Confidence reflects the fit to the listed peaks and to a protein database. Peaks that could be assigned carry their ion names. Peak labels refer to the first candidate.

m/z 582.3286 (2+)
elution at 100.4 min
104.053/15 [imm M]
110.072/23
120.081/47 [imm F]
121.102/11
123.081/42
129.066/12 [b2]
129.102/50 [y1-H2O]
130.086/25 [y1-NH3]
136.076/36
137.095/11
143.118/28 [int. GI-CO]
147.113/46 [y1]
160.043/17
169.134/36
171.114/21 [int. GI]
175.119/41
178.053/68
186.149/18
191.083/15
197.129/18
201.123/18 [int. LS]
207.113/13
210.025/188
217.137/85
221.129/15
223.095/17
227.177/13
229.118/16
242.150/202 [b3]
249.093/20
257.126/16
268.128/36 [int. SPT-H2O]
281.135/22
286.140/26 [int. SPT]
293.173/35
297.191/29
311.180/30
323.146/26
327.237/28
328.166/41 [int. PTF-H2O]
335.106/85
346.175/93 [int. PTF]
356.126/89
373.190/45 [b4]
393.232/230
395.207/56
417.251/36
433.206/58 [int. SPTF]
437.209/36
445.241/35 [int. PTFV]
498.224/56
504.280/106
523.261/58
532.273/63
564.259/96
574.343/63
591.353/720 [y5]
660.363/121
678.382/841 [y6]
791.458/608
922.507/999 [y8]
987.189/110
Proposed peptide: AGIMLSPTFVK
ID confidence: 0.99
PTMs: none | Molecular formula: C54H90N12O14S | Monoisotopic mass: 1162.6420 Da | Mass error: +0.5 ppm | Intensity explained: 55% | Measured neutral mass: 1162.643 Da | Residues the ladder does not order: A1-G2, P7-V10

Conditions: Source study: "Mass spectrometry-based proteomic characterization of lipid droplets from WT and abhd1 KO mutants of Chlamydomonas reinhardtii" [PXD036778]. The sample was taken from Chlamydomonas reinhardtii. Experimental condition: material: isolated lipid droplets; treatment: nitrogen starvation; genotype: abhd1-1 knockout. The digesting enzyme was trypsin. MS used: Q Exactive HF.